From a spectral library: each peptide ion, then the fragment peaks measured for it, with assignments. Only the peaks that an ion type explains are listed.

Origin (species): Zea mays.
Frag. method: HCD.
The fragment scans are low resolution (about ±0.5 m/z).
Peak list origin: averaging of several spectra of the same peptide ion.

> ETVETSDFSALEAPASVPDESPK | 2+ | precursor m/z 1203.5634
244.21/10.3 y2
312.18/11.7 b3-H2O
330.20/5.5 b3
460.31/13.6 y4
575.37/3.7 y5
619.37/2.1 a6
654.36/7.5 y6-H2O
672.40/100.0 y6
673.36/29.9 y6 isotope
744.42/4.9 b7-H2O
858.60/8.4 y8
891.56/5.2 b8-H2O
978.56/4.7 b9-H2O
1008.67/5.2 y10-H2O
1026.59/61.7 y10
1027.57/32.0 y10 isotope
1049.66/4.9 b10-H2O
1097.66/34.1 y11
1098.61/17.5 y11 isotope
1208.72/6.5 y12-H2O
1226.68/18.3 y12
1227.63/14.5 y12 isotope
1339.82/16.6 y13
1340.78/8.7 y13 isotope
1410.86/12.1 y14
1411.83/7.2 y14 isotope
1497.82/10.2 y15
1498.84/6.3 y15 isotope
Conf.: very high

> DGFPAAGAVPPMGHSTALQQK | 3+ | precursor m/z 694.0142
147.16/3.0 y1
257.21/2.6 y2-H2O
258.19/3.8 y2-NH3
275.21/4.3 y2
320.22/3.2 b3
385.26/2.4 y3-H2O
516.41/2.4 y4
587.82/11.0 y18 3+
639.22/9.0 y12-H2O 2+ or y12-NH3 2+
648.08/100.0 y12 2+
761.59/5.8 y15 2+
775.53/6.0 y7
797.17/6.5 y16 2+
832.75/2.6 y17 2+
881.31/2.7 y18 2+
969.60/4.1 y9
1197.66/8.7 y11
1198.71/4.3 y11 isotope
1294.71/31.7 y12
1295.70/15.5 y12 isotope
Conf.: very high

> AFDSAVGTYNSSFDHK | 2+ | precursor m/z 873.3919
120.24/12.4 immonium F
129.15/9.9 y1-H2O
136.11/13.8 immonium Y
191.18/33.6 a2
219.28/21.5 b2
266.22/20.3 y2-H2O
284.16/38.3 y2
334.23/28.2 b3
399.25/11.7 y3
403.25/19.9 b4-H2O
421.20/16.0 b4
464.26/11.7 a5
474.23/26.4 b5-H2O
492.17/29.7 b5
528.37/8.9 y4-H2O
546.42/11.4 y4
563.38/11.2 a6
633.47/19.4 y5
720.41/21.8 y6
834.55/23.2 y7
864.57/10.7 precursor-H2O 2+
997.43/17.1 y8
1026.61/17.4 b10
1027.60/13.2 b10 isotope
1098.61/17.4 y9
1137.59/35.3 y10-H2O
1138.52/13.2 y10-H2O isotope
1155.54/100.0 y10
1156.60/44.8 y10 isotope
1236.68/14.8 y11-H2O
1254.61/38.9 y11
1255.62/27.5 y11 isotope
1325.68/11.5 y12
1527.71/12.4 y14
Conf.: very high

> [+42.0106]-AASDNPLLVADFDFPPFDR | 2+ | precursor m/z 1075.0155
501.11/52.7 b5
502.17/16.0 b5 isotope
534.29/14.4 y4
598.24/48.5 b6
613.24/14.7 y5-H2O
631.28/100.0 y5
683.30/14.6 a7
711.26/35.4 b7
778.35/71.9 y6
807.37/9.1 b8-NH3
994.50/16.6 b10
1226.52/66.6 y10
1227.51/40.8 y10 isotope
1325.64/40.1 y11
1326.59/28.3 y11 isotope
1438.73/21.4 y12
Conf.: very high